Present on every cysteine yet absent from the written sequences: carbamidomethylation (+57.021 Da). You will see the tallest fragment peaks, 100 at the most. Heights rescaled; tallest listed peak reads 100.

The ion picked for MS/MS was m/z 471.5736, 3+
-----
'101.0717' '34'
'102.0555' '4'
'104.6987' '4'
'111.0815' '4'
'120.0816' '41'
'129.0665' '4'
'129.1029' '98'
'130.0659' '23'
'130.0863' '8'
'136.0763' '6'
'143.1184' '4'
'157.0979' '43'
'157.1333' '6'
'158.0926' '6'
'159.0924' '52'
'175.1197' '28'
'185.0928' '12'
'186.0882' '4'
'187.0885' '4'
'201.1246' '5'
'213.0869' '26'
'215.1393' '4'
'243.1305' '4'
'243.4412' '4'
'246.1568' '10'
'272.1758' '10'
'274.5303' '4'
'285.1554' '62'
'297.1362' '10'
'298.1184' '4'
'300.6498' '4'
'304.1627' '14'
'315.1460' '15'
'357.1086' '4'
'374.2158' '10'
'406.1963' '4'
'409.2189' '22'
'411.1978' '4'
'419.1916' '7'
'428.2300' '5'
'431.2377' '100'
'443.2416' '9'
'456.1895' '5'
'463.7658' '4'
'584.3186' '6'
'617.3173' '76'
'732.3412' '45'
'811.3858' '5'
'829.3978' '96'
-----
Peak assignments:
* 175.1197 = y(1)
* 246.1568 = y(2)
* 374.2158 = y(3)
* 431.2377 = y(4)
* 617.3173 = y(5)
* 732.3412 = y(6)
* 829.3978 = y(7)
* 157.0979 = b(2)
* 285.1554 = b(3)
* 584.3186 = b(5)
* 158.0926 = y(1)-NH3
* 300.6498 = y(5)-NH3++
* 811.3858 = y(7)-H2O
* 406.1963 = y(7)-H2O++
* 129.1029 = a(2)
* 185.0928 = int(PD-CO)
* 186.0882 = int(GQ)
* 213.0869 = int(PD)
* 315.1460 = int(QW)
* 428.2300 = int(QWI)
* 456.1895 = int(PDWG)
* 101.0717 = imm(Q)
* 159.0924 = imm(W)
Plausible peptides:
1. GVQWIPDWGQAR, high
Molecular formula: C65H93N19O17 | Calculated mass: 1411.6997 Da | Error: -0.5 ppm | Cleavages seen: 9 of 11 | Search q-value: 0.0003 | Protein: Isoleucine--tRNA ligase (ileS, A0A7H8U9I7) | Location: 440-451 | Species: Enterobacter cloacae

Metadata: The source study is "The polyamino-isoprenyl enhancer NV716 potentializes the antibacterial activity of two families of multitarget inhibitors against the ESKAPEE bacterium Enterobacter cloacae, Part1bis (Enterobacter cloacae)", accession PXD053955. Sample species: Enterobacter cloacae. The sample: strain: ATCC 23355; material: cell lysate; extract: streptavidin enrichment of click-labelled proteins. Protein cleavage by trypsin. These spectra were measured on Q Exactive Plus. Peaks come from MaxQuant's processed lists, in which most multiply charged fragments are given as 1+.